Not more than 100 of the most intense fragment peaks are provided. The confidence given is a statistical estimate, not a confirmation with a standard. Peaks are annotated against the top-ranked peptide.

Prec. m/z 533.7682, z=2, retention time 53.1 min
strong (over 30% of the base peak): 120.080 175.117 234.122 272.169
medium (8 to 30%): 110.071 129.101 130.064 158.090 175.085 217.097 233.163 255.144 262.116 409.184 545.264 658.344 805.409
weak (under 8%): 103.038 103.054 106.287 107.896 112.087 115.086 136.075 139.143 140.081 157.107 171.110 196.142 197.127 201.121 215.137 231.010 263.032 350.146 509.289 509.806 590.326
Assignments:
mz,ion
120.080,Imm-F
272.169,y(2)
175.117,y(1)
234.122,a(2)
805.409,y(7)
545.264,y(5)
658.344,y(6)
158.090,y(1)-NH3
255.144,y(2)-NH3
262.116,b(2)
409.184,b(3)
112.087,Imm-R-NH3
171.110,int(LG)
157.107,y(1)-H2O
Best hit: NFFLGSEPR [high]
Modifications: none
Chemical formula: C49H71N13O14
Theoretical neutral mass: 1065.5243 Da
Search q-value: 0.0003
Protein's organism: Streptomyces coelicolor

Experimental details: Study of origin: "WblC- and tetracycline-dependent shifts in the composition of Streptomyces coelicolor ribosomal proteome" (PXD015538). The sample originates from Streptomyces coelicolor A3(2). Protease used: trypsin. Tandem mass spectra were obtained on Q Exactive by means of HCD fragmentation.